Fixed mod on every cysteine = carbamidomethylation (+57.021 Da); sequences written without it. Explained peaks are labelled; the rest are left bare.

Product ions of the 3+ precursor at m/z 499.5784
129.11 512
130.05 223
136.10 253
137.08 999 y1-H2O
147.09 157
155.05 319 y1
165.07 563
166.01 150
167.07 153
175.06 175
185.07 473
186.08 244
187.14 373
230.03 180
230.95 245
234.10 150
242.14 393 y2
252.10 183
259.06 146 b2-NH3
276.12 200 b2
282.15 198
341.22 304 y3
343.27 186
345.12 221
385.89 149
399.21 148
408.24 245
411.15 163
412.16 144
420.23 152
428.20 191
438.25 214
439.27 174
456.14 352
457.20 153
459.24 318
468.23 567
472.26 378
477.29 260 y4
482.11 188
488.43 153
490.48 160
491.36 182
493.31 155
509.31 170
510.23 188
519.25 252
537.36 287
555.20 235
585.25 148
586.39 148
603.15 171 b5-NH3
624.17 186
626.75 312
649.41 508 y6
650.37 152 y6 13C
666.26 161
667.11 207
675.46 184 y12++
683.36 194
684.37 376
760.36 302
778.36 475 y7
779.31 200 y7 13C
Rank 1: FQDDNVEGDK(+8)VSK(+8)
Posterior probability: 99%
Competing matches: none in contention
PTMs: a heavy SILAC label on K10 and a heavy SILAC label on K13; Calculated monoisotopic mass: 1495.7125 Da; Error: +0.5 ppm; Protein match: Nuclear pore complex protein Nup205 (NUP205, Q92621); Location: 1733-1745; Neutral mass: 1495.713 Da; Order taken from the database: D3-V6, G8-D9

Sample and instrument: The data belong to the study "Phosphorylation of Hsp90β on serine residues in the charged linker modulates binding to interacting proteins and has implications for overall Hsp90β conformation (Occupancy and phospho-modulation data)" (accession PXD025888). Sample species: Homo sapiens. For these measurements the instrument was Orbitrap Fusion. Low-resolution MS/MS; allow 0.5 m/z on fragment masses.